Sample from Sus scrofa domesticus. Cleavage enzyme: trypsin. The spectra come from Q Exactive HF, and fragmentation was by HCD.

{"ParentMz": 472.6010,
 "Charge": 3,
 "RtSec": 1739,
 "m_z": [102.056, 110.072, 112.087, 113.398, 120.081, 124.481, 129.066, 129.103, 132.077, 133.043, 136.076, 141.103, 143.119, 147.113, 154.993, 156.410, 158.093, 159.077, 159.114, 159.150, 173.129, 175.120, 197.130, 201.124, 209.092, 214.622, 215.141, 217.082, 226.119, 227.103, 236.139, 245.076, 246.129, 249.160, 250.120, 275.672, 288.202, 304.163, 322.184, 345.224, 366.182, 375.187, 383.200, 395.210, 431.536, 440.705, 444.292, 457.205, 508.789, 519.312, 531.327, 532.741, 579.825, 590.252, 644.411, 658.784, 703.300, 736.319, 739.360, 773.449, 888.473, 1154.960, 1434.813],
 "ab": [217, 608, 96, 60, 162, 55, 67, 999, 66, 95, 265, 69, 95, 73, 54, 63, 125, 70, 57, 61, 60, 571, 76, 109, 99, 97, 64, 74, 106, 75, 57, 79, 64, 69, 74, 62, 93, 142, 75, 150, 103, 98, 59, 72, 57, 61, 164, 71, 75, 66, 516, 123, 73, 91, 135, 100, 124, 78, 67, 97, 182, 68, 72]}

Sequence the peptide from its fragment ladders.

The neutral mass of the precursor (m/z 472.6010, 3+) is 1414.781 Da.

Beginning at water plus a proton (19.018), read the y ions from the C-terminus:
y1 175.120: +156.102 = R
y2 288.202: +113.082 = L/I
y3 345.224: +57.022 = G
y4 444.292: +99.068 = V
y5 531.327: +87.035 = S
y6 644.411: +113.084 = L/I
y7 773.449: +129.038 = E
y8 888.473: +115.024 = D
How far from the last y ion to MH+? 527.32 = a gap, left open

That gives {527.32}DELSVGLR; these steps do not settle the rest. Read L as L or I.

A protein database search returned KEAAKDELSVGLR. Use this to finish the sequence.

527.32 Da is KEAAK, whose residues add up to 527.307.
The whole peptide comes to 1414.778 Da, against 1414.781 measured.

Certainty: high, 99%
Ion assignments: y1 (175.120) | y5 (531.327) | immonium E (102.056) | y8 (888.473) | y4 (444.292) | y3 (345.224) | y6 (644.411) | y1-NH3 (158.093) | y7 (773.449) | immonium R-NH3 (112.087) | y2 (288.202) | y9++ (508.789) | y11++ (579.825)